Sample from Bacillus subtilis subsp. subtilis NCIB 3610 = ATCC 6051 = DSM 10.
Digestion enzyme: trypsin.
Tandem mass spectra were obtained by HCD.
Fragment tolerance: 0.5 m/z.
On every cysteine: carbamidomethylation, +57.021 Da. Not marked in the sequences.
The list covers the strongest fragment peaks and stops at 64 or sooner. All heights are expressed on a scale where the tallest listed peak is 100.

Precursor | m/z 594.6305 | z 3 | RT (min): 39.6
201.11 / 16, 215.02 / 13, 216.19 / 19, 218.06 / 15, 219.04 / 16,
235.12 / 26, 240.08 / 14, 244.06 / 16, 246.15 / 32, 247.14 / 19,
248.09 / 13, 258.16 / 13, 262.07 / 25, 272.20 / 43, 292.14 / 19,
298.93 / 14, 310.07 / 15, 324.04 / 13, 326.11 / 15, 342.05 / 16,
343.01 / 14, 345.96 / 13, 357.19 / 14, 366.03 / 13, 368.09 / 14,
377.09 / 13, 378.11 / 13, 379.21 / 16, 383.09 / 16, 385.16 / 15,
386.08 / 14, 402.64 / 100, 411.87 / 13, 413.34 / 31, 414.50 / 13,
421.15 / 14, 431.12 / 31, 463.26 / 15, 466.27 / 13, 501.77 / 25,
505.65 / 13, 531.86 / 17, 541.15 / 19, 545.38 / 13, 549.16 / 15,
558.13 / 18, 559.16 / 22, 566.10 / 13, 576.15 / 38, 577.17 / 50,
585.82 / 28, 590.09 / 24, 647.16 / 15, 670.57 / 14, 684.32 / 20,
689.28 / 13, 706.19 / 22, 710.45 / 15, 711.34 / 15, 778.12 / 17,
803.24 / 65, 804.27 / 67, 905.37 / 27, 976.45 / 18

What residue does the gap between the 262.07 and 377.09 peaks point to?
Gap: 115.02 | Match: aspartate (D) | Residue mass: 115.03

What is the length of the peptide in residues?
A total of 17 residues.

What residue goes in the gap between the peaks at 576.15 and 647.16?
The step is 71.01; alanine (A) has residue mass 71.04 and matches it.

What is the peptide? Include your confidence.
* NKFSVAMVTDVGGVDDK (0.98)

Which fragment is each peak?
a2 at 215.02; y2-H2O at 244.06; y2 at 262.07; b6^2 at 324.04; y3 at 377.09; y8^2 at 402.64; b5-H2O at 558.13; b5-NH3 or y11-H2O^2 at 559.16; b5 at 576.15; y6 at 590.09; b6 at 647.16; y7 at 689.28; y8 at 804.27; y9 at 905.37

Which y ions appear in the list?
y2, y3, y6, y7, y8 and y9.